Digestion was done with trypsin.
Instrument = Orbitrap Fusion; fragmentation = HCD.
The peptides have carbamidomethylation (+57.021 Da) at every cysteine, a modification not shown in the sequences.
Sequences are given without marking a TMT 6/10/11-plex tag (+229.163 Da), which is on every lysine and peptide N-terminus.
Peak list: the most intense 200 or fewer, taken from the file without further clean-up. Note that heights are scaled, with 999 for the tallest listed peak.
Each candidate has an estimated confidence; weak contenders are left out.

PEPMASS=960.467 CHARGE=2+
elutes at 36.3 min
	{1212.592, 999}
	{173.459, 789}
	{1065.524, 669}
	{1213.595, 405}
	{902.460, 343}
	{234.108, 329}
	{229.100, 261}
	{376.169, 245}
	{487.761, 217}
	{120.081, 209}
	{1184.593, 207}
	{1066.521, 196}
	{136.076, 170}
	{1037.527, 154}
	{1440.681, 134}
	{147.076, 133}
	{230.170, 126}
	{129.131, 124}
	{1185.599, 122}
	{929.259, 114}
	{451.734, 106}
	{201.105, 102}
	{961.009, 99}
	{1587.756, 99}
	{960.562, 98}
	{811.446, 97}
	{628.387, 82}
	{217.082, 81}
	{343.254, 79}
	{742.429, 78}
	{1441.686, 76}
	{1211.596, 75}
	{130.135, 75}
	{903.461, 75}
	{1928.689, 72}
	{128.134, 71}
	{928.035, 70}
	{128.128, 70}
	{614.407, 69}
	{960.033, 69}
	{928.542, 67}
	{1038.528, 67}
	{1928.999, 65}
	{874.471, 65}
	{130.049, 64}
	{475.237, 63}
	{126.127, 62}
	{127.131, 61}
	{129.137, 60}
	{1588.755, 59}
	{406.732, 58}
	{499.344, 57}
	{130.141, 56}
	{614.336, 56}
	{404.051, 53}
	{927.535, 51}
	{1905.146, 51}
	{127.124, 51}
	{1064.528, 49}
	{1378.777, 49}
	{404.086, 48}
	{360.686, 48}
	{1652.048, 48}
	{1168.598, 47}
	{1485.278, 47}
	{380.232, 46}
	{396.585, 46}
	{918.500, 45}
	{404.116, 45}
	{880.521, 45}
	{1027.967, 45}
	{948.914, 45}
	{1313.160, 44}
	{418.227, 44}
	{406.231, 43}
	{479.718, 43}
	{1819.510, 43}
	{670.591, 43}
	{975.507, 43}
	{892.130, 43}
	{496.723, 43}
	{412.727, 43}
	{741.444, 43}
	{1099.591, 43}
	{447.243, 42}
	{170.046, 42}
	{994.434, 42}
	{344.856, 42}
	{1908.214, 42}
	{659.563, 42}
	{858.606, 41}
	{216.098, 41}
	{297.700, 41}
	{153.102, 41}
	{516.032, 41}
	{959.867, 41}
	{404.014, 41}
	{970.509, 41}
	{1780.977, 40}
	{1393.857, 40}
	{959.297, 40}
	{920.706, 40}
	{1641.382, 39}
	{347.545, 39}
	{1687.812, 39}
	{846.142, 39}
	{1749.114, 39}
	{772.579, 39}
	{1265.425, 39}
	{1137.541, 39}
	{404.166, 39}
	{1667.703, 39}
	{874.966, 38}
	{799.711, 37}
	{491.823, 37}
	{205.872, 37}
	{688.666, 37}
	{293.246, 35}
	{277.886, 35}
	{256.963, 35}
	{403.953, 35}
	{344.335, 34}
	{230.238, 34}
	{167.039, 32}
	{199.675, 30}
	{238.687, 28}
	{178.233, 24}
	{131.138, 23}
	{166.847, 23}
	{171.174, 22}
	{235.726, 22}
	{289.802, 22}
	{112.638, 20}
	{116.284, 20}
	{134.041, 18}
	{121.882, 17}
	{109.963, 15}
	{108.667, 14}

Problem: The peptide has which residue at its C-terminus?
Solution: Q, that is, glutamine.

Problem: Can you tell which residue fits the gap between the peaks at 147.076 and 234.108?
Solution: Gap: 87.032 | Match: serine (S) | Residue mass: 87.032

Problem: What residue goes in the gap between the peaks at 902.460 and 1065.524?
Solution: The distance between the peaks is 163.064, which fits the residue mass of tyrosine (Y), 163.063.

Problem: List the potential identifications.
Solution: LGVENCYFPMFVSQ
Confidence in the match: 99%

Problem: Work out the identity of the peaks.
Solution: F immonium (120.081), tag reporter (126.127), tag reporter (127.124), tag reporter (127.131), tag reporter (128.128), tag reporter (128.134), tag reporter (129.131), tag reporter (129.137), tag reporter (130.135), tag reporter (130.141), tag reporter (131.138), Y immonium (136.076), y1 (147.076), y2-H2O (216.098), y2-NH3 (217.082), tag ion (230.170), y2 (234.108), b1 (343.254), FPM internal (376.169), PMFV internal (475.237), b3 (499.344), b4 (628.387), b5 (742.429), a6 (874.471), b6 (902.460), b6 iso1 (903.461), a7 (1037.527), a7 iso1 (1038.528), b7 (1065.524), b7 iso1 (1066.521), a8 (1184.593), a8 iso1 (1185.599), b8 (1212.592), b8 iso1 (1213.595), b10 (1440.681), b10 iso1 (1441.686), b11 (1587.756), b11 iso1 (1588.755)

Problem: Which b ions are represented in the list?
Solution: b1, b3, b4, b5, b6, b7, b8, b10 and b11.